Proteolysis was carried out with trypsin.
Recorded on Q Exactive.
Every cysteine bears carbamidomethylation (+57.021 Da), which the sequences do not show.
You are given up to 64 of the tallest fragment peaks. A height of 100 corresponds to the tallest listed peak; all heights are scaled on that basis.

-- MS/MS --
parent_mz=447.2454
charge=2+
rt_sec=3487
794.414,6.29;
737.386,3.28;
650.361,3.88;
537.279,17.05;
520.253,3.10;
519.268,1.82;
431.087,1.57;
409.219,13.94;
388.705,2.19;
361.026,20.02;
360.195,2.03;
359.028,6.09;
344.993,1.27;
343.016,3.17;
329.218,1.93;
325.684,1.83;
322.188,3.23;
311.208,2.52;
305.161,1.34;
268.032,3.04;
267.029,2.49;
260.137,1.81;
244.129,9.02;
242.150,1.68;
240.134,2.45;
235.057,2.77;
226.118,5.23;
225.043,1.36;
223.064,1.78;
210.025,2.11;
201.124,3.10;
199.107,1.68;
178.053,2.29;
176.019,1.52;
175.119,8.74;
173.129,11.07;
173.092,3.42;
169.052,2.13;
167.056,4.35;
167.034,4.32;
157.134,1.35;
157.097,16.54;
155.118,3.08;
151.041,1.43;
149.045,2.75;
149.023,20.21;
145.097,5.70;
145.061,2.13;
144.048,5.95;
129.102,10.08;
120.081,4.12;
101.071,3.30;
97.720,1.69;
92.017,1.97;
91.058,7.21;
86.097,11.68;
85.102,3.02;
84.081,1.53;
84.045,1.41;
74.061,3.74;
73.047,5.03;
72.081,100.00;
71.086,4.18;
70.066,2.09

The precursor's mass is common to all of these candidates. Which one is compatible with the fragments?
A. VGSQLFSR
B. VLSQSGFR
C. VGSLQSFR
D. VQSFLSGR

The answer is VGSLQSFR, option C.

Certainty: 99%
Peak assignments: y1 at 175.119; y2 at 322.188; y3 at 409.219; y4 at 537.279; y5 at 650.361; y5^2 at 325.684; y6 at 737.386; y7 at 794.414; b2 at 157.097; b3 at 244.129; y2-17 at 305.161; y4-18 at 519.268; y4-17 at 520.253; y4-18^2 at 260.137; y6-18^2 at 360.195; y7-18^2 at 388.705; b3-18 at 226.118; a2 at 129.102; internal GS at 145.061; internal SL-28 at 173.129; internal SL at 201.124; internal LQ at 242.150; Imm-V at 72.081; Imm-Q-17 at 84.045; Imm-L/I at 86.097; Imm-Q at 101.071; Imm-F at 120.081